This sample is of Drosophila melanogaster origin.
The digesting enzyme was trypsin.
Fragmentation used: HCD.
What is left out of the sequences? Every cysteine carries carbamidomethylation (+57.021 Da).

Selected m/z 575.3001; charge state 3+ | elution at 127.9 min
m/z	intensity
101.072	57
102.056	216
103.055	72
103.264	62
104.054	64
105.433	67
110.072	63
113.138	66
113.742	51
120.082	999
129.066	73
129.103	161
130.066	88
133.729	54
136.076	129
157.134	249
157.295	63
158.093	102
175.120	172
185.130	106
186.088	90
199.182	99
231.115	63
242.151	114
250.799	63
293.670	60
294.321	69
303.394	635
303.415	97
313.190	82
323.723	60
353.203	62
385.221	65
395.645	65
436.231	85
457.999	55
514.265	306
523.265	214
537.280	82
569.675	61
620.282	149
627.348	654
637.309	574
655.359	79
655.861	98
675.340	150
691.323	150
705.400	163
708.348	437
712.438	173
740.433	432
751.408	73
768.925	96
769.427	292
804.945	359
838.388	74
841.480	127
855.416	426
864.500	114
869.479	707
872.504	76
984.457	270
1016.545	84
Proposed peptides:
* RLDEILEFANSNFR (99%)
Mods: none | Formula: C76H118N22O24 | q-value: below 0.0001 | Neutral mass: 1722.878 Da
Assignments: 175.120 (y(1)), 436.231 (y(3)), 523.265 (y(4)), 637.309 (y(5)), 708.348 (y(6)), 855.416 (y(7)), 984.457 (y(8)), 385.221 (b(3)), 514.265 (b(4)), 627.348 (b(5)), 740.433 (b(6)), 869.479 (b(7)), 1016.545 (b(8)), 158.093 (y(1)-NH3), 620.282 (y(5)-NH3), 691.323 (y(6)-NH3), 838.388 (y(7)-NH3), 712.438 (a(6)), 841.480 (a(7)), 186.088 (internal AN), 102.056 (immonium E), 120.082 (immonium F)